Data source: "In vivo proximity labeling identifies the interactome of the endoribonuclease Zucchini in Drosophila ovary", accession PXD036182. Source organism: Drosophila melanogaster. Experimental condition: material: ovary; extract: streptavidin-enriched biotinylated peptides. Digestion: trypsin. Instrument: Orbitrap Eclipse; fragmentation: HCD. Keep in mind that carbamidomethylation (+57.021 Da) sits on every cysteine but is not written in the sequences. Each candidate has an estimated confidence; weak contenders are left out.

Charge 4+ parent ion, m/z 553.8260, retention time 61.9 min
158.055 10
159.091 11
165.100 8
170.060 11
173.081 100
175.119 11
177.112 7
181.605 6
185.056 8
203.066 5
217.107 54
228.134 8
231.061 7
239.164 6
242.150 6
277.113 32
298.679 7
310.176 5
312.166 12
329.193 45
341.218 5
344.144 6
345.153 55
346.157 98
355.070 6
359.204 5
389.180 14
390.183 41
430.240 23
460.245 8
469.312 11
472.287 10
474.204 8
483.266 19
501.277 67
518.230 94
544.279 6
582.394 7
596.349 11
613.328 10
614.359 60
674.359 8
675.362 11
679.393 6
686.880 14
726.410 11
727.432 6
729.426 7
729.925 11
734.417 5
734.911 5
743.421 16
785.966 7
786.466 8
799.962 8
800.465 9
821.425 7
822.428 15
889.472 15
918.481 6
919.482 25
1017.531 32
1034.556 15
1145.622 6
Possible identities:
#1 DDILRIYQKVQLIIATPGR [99%]
Mods: none
Molecular formula: C100H170N28O28
Calculated monoisotopic mass: 2211.2739 Da
Error: +0.4 ppm
Intensity explained: 36%
Backbone bonds with an ion: 14 of 18
From protein: ATP-dependent RNA helicase me31b (me31B, P23128)
Residues: 168-186
Species: Drosophila melanogaster
Measured neutral mass: 2211.275 Da
What each peak is:
158.055 10 none
159.091 11 none
165.100 8 y3++
170.060 11 none
173.081 100 none
175.119 11 y1
177.112 7 none
181.605 6 none
185.056 8 none
203.066 5 a2
217.107 54 none
228.134 8 none
231.061 7 b2
239.164 6 none
242.150 6 none
277.113 32 none
298.679 7 y6-H2O++
310.176 5 none
312.166 12 y3-NH3
329.193 45 y3
341.218 5 internal VQL
344.144 6 b3
345.153 55 none
346.157 98 none
355.070 6 none
359.204 5 none
389.180 14 none
390.183 41 none
430.240 23 y4
460.245 8 none
469.312 11 internal KVQL
472.287 10 none
474.204 8 none
483.266 19 y5-H2O
501.277 67 y5
518.230 94 none
544.279 6 none
582.394 7 none
596.349 11 y6-H2O
613.328 10 b5
614.359 60 y6
674.359 8 none
675.362 11 none
679.393 6 none
686.880 14 b11++
726.410 11 b6
727.432 6 none
729.426 7 none
729.925 11 none
734.417 5 b12-H2O++
734.911 5 b12-NH3++
743.421 16 b12++
785.966 7 none
786.466 8 none
799.962 8 b13++
800.465 9 b13++ isotope
821.425 7 none
822.428 15 none
889.472 15 b7
918.481 6 none
919.482 25 none
1017.531 32 b8
1034.556 15 none
1145.622 6 b9